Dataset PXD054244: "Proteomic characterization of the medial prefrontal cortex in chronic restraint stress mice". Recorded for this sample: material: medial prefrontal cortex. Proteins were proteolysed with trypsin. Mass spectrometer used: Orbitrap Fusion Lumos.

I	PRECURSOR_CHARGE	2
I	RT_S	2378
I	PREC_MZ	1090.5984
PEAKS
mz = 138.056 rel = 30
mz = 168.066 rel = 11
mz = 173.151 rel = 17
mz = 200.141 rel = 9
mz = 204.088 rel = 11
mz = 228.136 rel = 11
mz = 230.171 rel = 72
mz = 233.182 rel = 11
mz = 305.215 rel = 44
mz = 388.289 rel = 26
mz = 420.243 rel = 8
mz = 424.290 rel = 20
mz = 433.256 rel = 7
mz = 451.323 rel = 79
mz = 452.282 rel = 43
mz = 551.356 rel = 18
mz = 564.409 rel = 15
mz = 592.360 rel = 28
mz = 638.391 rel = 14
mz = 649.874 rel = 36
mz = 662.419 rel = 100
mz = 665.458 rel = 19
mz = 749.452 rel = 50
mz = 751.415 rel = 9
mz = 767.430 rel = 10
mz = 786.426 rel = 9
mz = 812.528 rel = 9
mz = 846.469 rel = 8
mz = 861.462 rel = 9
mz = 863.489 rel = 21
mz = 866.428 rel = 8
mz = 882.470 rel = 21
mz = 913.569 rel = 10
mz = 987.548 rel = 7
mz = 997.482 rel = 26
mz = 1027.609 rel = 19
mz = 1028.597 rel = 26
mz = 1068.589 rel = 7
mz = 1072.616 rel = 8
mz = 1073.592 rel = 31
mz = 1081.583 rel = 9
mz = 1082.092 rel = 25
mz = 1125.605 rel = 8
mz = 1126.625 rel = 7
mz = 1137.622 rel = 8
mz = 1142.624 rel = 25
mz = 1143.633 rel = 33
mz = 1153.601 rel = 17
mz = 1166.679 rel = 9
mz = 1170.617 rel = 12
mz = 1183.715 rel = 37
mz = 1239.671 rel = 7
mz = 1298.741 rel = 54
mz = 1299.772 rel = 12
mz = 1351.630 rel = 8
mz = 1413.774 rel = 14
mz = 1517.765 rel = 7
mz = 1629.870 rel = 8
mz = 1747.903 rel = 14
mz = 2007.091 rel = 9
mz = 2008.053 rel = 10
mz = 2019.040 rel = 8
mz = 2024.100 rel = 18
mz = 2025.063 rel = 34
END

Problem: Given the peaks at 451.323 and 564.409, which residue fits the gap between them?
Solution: They sit 113.086 apart, and that matches leucine or isoleucine (L/I) (residue mass 113.084).

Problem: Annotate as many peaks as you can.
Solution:
- 305.215: cleaved tag
- 424.290: a1
- 451.323: y1
- 452.282: b1
- 551.356: b2
- 564.409: y2
- 592.360: y7++
- 638.391: b3
- 649.874: y8++
- 665.458: y3
- 767.430: b4
- 812.528: y4
- 882.470: b5
- 913.569: y5
- 997.482: b6
- 1027.609: y6
- 1081.583: p-H2O++
- 1082.092: p-NH3++
- 1153.601: b7
- 1166.679: y7-NH3
- 1183.715: y7
- 1298.741: y8
- 1351.630: b9-NH3
- 1413.774: y9
- 1629.870: y11

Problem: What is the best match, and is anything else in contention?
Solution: (+304.21)-FVSEDDRNTFTLK(+304.21)
Chance of being right: 99%

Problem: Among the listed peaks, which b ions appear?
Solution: b1, b2, b3, b4, b5, b6 and b7.

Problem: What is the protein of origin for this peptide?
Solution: Heat shock 70 kDa protein 4 (Hspa4, Q61316), residues 640 to 652.

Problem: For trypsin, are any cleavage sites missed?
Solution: Missed sites: 1, after R7.

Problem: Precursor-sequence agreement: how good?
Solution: Error +2.4 ppm vs. calculated m/z 1090.5958.